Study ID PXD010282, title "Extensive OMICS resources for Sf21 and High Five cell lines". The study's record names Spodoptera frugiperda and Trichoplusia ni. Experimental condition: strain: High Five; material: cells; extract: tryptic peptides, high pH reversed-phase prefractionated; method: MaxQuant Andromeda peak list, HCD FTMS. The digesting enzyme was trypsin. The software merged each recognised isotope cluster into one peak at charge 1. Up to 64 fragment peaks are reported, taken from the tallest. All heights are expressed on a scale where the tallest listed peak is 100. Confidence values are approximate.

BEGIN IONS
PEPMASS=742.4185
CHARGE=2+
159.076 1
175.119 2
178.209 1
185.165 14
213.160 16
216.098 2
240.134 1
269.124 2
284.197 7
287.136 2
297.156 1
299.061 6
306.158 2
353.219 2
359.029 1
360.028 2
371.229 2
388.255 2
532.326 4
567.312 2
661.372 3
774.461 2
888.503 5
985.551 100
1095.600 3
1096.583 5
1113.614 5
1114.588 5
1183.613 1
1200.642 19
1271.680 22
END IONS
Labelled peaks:
  159.076 AS internal
  175.119 y1
  185.165 a2
  213.160 b2
  216.098 SQ internal
  269.124 ASQ-18 internal
  284.197 b3
  287.136 ASQ internal
  306.158 y2
  353.219 b4-18
  371.229 b4
  532.326 y4
  567.312 PNLEL internal
  661.372 y5
  774.461 y6
  888.503 y7
  985.551 y8
  1095.600 y9-18
  1096.583 y9-17
  1113.614 y9
  1183.613 y10-17
  1200.642 y10
  1271.680 y11
Possible identities:
* VLASQPNLELIMR, 0.99
Modifications: none | Precursor error: -0.3 ppm | Explained intensity: 92% | Bond coverage: 10 of 12 | Organism: Trichoplusia ni | Order not fixed by the main ion series: V1-L2